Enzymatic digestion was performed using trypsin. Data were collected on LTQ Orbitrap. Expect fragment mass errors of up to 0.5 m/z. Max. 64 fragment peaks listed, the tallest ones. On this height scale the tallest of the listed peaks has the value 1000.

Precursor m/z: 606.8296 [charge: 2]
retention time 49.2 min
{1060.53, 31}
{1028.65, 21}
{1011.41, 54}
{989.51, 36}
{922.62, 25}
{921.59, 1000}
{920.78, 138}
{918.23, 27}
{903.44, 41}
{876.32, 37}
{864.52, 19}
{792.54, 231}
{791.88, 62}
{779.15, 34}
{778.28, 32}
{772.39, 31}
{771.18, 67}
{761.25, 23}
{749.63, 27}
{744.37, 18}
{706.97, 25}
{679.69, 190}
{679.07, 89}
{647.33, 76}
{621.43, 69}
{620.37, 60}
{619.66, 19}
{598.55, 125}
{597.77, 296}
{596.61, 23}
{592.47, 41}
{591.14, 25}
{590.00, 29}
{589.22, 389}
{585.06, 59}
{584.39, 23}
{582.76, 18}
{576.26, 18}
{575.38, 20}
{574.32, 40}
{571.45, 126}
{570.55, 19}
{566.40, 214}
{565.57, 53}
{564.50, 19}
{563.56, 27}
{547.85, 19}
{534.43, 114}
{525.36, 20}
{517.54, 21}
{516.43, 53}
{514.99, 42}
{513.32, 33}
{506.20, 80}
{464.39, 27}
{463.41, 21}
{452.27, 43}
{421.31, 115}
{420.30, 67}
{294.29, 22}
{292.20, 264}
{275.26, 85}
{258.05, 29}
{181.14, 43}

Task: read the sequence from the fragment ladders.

Precursor: m/z 606.8296; charge: 2+; neutral mass: 1211.645 Da.

y series, C-terminal end first, starting from the mass of water plus a proton (19.018):
y(n) 452.27: +433.25 = a stretch of undetermined residues
y(n) 566.40: +114.13 = N
y(n) 679.69: +113.29 = L/I
y(n) 792.54: +112.85 = L/I
y(n) 921.59: +129.05 = E
From the last y ion to the intact peptide (MH+): 291.06 = a mass that would fit C(+57.02) + M, or K/Q + Y

b ladder (N-terminus first), start = proton (1.007):
b2 292.20: +291.19 = a mass that would fit C(+57.02) + M, or K/Q + Y
b3 421.31: +129.11 = E
b4 534.43: +113.12 = L/I
b5 647.33: +112.90 = L/I
b(n) 989.51: +342.18 = a mass that would fit R + W
b(n) 1060.53: +71.02 = A
The gap from the last b ion to the whole peptide (MH+, less water) is 134.11, which corresponds to a stretch of undetermined residues

Across the two ladders, b 989.51 to the complement of y 452.27: 228.12 = a mass that would fit D + L/I, or E + V, or M + P, or N + N

The steps fix [291.19]ELLN[228.12]A[134.11], where a mass stands for residues that they leave open. I and L are not distinguished.

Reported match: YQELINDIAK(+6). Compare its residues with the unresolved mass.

Gap 291.19 -> YQ (291.122)
Gap 228.12 -> DI (228.111)
Gap 134.11 -> K(+6) (134.115)
Whole peptide: calculated 1211.649 Da, measured 1211.645.

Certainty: confident, 99%
Matched peaks: 921.59 y8; 597.77 precursor-18(2+); 292.20 b2; 792.54 y7; 566.40 y5; 679.69 y6; 421.31 b3; 534.43 b4; 275.26 b2-17; 647.33 b5; 452.27 y4; 989.51 b8; 1060.53 b9; 922.62 y8 M+1